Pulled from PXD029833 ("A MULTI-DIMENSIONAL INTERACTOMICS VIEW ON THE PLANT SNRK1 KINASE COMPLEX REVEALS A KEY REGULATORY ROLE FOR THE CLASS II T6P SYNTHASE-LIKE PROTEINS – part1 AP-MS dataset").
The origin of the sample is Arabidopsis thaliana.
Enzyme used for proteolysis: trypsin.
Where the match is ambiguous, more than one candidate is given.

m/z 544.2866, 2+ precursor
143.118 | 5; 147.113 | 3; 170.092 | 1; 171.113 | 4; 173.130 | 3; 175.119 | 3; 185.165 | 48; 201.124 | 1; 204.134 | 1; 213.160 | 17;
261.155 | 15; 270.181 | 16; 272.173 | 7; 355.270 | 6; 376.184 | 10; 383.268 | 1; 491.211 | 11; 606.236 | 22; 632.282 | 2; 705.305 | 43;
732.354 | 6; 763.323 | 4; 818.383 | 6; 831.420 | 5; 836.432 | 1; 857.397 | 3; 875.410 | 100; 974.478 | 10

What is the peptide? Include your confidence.
LVGIVDDDGGK
Conf.: 99%
Next best: none in contention

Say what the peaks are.
143.118 -> internal GI-28, 147.113 -> y1, 171.113 -> internal GI, 185.165 -> a2, 204.134 -> y2, 213.160 -> b2, 261.155 -> y3, 270.181 -> b3, 355.270 -> a4, 376.184 -> y4, 383.268 -> b4, 491.211 -> y5, 606.236 -> y6, 705.305 -> y7, 818.383 -> y8, 857.397 -> y9-18, 875.410 -> y9, 974.478 -> y10

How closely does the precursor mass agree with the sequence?
The m/z calculates to 544.2851, so the error is +2.7 ppm.

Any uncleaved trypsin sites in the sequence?
None were missed.

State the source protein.
SART-1 family protein DOT2 (DOT2, Q9LFE0), residues 658 to 668; it is shared, with other genes numbering 1.

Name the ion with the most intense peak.
Assignment for m/z 875.410: y9, i.e. the last 9 residues (GIVDDDGGK), charge 1+.